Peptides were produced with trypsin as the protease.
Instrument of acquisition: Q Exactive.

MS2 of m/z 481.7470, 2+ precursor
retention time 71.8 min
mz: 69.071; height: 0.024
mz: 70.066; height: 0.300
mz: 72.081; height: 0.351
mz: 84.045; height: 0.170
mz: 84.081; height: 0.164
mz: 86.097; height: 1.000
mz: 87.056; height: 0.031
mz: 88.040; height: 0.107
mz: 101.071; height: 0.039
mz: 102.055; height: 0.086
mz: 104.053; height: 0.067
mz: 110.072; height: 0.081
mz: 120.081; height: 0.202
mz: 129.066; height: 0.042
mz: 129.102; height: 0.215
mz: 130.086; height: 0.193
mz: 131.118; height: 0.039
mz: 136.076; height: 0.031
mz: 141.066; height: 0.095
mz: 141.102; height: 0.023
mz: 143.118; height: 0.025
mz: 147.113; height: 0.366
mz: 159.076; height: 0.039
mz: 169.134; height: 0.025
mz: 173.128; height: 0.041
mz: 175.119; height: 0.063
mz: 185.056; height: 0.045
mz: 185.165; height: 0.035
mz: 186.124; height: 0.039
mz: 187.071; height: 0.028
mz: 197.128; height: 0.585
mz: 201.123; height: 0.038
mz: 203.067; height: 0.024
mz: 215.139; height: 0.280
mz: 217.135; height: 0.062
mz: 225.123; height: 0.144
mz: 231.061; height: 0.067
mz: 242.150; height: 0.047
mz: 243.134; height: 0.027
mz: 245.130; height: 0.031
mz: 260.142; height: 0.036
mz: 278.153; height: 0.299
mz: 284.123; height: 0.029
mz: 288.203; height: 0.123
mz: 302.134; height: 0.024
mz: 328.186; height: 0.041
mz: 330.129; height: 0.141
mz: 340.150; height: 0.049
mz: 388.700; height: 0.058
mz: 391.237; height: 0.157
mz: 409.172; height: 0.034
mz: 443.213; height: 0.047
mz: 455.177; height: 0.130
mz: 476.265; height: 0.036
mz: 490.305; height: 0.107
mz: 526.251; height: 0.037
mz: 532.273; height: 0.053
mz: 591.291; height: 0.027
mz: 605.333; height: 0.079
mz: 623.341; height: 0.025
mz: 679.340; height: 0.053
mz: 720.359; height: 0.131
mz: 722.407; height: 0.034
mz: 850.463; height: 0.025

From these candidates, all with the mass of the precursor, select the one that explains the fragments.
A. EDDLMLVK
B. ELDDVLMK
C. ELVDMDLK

ELDDVLMK, choice B. Compare the matched b and y ions: 2 for A, 7 for B and 3 for C.

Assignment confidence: confident
Assignments:
y1: 147.113
y2: 278.153
y3: 391.237
y4: 490.305
y5: 605.333
y6: 720.359
b2: 243.134
y1-H2O: 129.102
y1-NH3: 130.086
y2-H2O: 260.142
b2-H2O: 225.123
b3-H2O: 340.150
b4-H2O: 455.177
a1: 102.055
a2: 215.139
internal DD-CO: 203.067
internal LM-CO: 217.135
internal DD: 231.061
internal LM: 245.130
internal DVL: 328.186
internal DDV: 330.129
internal LDDV: 443.213
immonium V: 72.081
immonium E-H2O: 84.045
immonium K-NH3: 84.081
immonium L/I: 86.097
immonium D: 88.040
immonium M: 104.053